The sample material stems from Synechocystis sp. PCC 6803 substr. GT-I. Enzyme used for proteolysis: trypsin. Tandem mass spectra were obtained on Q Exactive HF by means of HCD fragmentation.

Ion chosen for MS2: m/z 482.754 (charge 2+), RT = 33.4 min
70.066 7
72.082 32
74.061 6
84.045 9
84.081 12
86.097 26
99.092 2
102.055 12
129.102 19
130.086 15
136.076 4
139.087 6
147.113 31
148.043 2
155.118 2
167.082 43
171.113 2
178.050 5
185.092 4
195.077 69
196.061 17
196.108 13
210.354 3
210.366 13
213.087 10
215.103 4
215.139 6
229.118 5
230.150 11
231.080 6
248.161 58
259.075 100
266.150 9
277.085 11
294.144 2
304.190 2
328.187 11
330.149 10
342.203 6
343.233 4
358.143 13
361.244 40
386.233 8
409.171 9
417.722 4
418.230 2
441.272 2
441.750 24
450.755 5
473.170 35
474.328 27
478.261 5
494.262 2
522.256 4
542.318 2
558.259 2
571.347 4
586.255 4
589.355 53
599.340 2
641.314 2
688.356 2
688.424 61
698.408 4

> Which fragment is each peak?
mz,ion
72.082,imm V
74.061,imm T
84.045,imm E-H2O
84.081,imm K-NH3
86.097,imm L/I
102.055,a1
129.102,y1-H2O
130.086,y1-NH3
147.113,y1
213.087,b2-CH4SO
215.103,int VD
215.139,int LT
229.118,int DI
230.150,y2-H2O
248.161,y2
259.075,b2-H2O
277.085,b2
328.187,int VDI
342.203,int DIL
343.233,y3-H2O
358.143,b3-H2O
361.244,y3
386.233,y7-CH4SO^2
418.230,y7^2
441.272,int VDIL
450.755,parent-CH4SO^2
473.170,b4-H2O
474.328,y4
571.347,y5-H2O
586.255,b5-H2O
589.355,y5
688.424,y6

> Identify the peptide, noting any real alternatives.
EM(ox)VDILTK [almost certain]

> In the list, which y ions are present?
y1, y2, y3, y4, y5, y6 and y7.

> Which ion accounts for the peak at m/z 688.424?
The peak at m/z 688.424 is assigned to y6, which represents the last 6 residues (VDILTK), charge 1+.

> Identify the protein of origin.
Protein MrgA (mrgA, P73321), residues 102 to 109.

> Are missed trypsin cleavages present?
Zero missed sites.